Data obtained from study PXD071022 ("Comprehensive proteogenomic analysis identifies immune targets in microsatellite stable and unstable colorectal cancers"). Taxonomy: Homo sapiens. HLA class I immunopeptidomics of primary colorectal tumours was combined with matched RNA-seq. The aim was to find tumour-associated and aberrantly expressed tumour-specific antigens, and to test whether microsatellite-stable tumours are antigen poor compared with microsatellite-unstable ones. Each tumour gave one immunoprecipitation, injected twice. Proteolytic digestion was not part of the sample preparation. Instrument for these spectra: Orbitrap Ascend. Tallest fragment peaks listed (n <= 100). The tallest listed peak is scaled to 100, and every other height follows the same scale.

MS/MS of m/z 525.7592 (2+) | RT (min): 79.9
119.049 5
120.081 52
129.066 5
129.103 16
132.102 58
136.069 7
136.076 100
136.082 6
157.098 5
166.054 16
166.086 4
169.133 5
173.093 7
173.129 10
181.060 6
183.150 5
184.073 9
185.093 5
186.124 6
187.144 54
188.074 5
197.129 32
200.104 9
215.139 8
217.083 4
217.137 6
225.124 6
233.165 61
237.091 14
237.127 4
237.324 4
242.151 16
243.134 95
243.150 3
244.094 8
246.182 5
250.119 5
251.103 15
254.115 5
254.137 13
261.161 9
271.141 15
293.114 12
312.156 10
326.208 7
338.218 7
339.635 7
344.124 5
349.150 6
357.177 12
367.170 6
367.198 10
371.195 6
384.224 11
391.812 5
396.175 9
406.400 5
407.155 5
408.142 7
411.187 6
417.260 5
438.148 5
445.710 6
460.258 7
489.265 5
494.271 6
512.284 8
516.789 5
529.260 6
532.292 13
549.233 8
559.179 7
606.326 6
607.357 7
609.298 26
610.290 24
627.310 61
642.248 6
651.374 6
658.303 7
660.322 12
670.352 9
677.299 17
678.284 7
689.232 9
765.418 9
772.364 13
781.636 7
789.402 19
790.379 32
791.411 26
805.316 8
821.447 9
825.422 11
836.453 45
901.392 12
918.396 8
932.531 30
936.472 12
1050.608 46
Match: QAALQDYEL
ID confidence: 99%
Mods: none
Explained intensity: 35%
Bond coverage: 7 of 8
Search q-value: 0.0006
Source protein: Envoplakin (EVPL, Q92817)
Residues: 815-823
Taxon: Homo sapiens
Observed mass: 1049.504 Da
Matched peaks: 132.10 (y1+); 136.08 (imm(Y)); 200.10 (b2+); 243.13 (y2-H2O+); 254.12 (b3-NH3+); 271.14 (b3+); 357.18 (int(LQD)); 367.20 (b4-NH3+); 384.22 (b4+); 407.16 (int(QDY)); 408.14 (int(DYE)); 494.27 (b5-H2O+); 512.28 (b5+); 609.30 (b6-H2O+); 610.29 (b6-NH3+); 627.31 (b6+); 772.36 (b7-H2O+); 790.38 (b7+)